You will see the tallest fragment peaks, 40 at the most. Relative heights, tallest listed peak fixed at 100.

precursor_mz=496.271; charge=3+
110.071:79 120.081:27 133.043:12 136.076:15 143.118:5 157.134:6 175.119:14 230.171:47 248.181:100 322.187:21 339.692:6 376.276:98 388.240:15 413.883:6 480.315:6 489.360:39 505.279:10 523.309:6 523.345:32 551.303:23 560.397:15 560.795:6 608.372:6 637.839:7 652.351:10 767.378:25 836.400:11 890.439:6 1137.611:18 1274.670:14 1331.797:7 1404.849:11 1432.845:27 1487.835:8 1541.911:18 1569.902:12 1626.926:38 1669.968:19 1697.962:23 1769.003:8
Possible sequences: {"[+229.1629]-GTYTDC[+57.0215]AIK[+229.1629]": 0.99}
Modifications: a TMT 6/10/11-plex tag on the N-terminus, carbamidomethylation on C6 and a TMT 6/10/11-plex tag on K9
Cleavages seen: 7 of 8
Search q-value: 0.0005
Species: Homo sapiens
Order not fixed by the main ion series: G1-T2
Peak assignments: 133.043 -> Imm-C(cam), 136.076 -> Imm-Y, 230.171 -> whole tag, 376.276 -> y(1), 388.240 -> b(2), 489.360 -> y(2), 523.309 -> a(3), 551.303 -> b(3), 560.397 -> y(3), 652.351 -> b(4), 767.378 -> b(5)

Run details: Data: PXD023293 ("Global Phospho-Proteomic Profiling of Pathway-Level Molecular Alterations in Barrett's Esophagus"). Sample organism: Homo sapiens. The sample: material: esophageal biopsy; multiplexed: Barrett's esophagus, paired adjacent normal and non-Barrett's control biopsies. Enzyme used for proteolysis: trypsin. Acquisition was done on Q Exactive HF-X. Peaks come from MaxQuant's processed lists, in which most multiply charged fragments are given as 1+.